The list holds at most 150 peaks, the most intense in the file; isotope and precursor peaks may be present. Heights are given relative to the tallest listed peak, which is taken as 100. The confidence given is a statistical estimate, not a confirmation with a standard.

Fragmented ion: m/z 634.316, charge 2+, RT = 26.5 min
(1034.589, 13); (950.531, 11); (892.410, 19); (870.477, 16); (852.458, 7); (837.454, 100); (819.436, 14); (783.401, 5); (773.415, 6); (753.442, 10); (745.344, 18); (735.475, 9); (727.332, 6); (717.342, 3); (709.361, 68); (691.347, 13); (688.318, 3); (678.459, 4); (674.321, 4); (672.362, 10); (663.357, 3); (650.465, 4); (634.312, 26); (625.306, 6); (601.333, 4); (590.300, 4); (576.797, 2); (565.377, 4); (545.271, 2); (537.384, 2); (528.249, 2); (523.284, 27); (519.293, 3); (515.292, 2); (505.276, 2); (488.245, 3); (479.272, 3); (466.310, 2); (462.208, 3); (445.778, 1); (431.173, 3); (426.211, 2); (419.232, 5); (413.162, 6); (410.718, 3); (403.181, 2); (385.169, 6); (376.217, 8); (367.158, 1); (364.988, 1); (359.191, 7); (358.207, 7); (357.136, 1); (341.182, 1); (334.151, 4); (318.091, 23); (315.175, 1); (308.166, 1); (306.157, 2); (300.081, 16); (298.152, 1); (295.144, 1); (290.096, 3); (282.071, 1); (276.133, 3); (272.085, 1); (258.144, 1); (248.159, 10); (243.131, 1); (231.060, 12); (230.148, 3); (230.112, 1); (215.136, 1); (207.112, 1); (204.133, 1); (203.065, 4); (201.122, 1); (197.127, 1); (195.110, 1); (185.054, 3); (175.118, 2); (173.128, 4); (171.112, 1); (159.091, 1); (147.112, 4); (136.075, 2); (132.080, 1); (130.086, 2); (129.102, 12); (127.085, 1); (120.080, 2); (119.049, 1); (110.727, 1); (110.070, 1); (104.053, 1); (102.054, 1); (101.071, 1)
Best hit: DDSIKWFQTK
Probability: 99%
Modified residues: none | Formula: C58H86N14O18 | Theoretical neutral mass: 1266.6245 Da | Backbone bonds with an ion: 9 of 9 | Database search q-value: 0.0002 | Source protein: 50S ribosomal protein L5, chloroplastic (PPAR00522_LOCUS14896, A0A7S0V900) | Location: 156-165 | Order not shown by the fragments: none
Assigned peaks:
m/z 147.112: y1 +K
m/z 248.159: y2 +T
m/z 376.217: y3 +Q
m/z 523.284: y4 +F
m/z 709.361: y5 +W
m/z 837.454: y6 +K
m/z 419.232: y6++
m/z 950.531: y7 +I
m/z 519.293: y8++ +S
m/z 576.797: y9++ +D
m/z 231.060: b2 +DD
m/z 318.091: b3 +S
m/z 431.173: b4 +I
m/z 745.344: b6 +KW
m/z 892.410: b7 +F
m/z 129.102: y1-H2O
m/z 130.086: y1-NH3
m/z 230.148: y2-H2O
m/z 358.207: y3-H2O
m/z 359.191: y3-NH3
m/z 505.276: y4-H2O
m/z 691.347: y5-H2O
m/z 410.718: y6-NH3++
m/z 300.081: b3-H2O
m/z 413.162: b4-H2O
m/z 727.332: b6-H2O
m/z 203.065: a2
m/z 290.096: a3
m/z 403.181: a4
m/z 625.306: p-H2O++
m/z 634.312: p++
m/z 173.128: internal SI-CO
m/z 201.122: internal SI
m/z 230.112: internal QT
m/z 276.133: internal FQ
m/z 306.157: internal WF-CO
m/z 334.151: internal WF
m/z 462.208: internal WFQ
m/z 515.292: internal SIKW
m/z 590.300: internal KWFQ
m/z 101.071: Q immonium
m/z 120.080: F immonium
m/z 159.091: W immonium

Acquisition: The origin of the sample is Polytomella sp. SAG 198.80. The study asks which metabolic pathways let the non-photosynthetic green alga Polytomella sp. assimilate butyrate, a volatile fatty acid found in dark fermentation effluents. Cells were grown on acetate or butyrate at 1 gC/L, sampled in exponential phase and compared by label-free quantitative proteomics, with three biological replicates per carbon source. Sample conditions: strain: SAG 198.80; material: cells; medium: HAP medium with acetate (1 gC/L); time: exponential growth phase. The digesting enzyme was trypsin. Spectrometer: Q Exactive HF.